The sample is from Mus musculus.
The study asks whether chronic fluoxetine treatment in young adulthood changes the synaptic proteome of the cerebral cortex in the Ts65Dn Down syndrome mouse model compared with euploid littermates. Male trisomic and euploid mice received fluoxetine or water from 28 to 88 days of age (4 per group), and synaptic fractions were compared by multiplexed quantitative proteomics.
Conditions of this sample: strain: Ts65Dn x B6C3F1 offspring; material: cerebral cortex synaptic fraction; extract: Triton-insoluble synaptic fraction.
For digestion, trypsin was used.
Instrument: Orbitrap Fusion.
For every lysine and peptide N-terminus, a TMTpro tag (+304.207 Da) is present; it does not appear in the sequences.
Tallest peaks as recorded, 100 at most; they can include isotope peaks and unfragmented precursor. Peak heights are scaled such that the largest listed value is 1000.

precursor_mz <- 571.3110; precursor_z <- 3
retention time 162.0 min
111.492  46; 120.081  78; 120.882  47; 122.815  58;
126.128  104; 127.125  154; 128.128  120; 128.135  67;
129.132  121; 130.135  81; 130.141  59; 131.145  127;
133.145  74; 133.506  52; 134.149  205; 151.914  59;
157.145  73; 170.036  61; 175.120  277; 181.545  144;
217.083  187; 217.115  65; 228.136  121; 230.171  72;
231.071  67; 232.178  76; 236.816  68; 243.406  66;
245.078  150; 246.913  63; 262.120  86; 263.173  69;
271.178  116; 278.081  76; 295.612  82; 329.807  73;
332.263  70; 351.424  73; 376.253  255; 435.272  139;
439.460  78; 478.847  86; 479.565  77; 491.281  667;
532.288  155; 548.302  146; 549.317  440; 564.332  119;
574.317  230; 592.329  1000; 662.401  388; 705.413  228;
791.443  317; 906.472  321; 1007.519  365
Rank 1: ADTLTDEINFLR
Reliability: 99%
Modifications: only the fixed ones | Error: -0.1 ppm | Matched intensity: 79% | Bonds covered: 10 of 11 | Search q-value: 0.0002 | Precursor neutral mass: 1710.911 Da
Peak annotations: 175.120: y1 +R | 435.272: y3 +FL | 549.317: y4 +N | 662.401: y5 +I | 791.443: y6 +E | 906.472: y7 +D | 1007.519: y8 +T | 376.253: b1 +A | 491.281: b2 +D | 592.329: b3 +T | 705.413: b4 +L | 271.178: y2-NH3 | 532.288: y4-NH3 | 574.317: b3-H2O | 564.332: a3 | 217.083: int(DT) | 228.136: int(IN) | 245.078: int(DE) | 262.120: int(NF) | 120.081: F immonium | 126.128: reporter | 127.125: reporter | 128.128: reporter | 128.135: reporter | 129.132: reporter | 130.135: reporter | 130.141: reporter | 131.145: reporter | 133.145: reporter | 134.149: reporter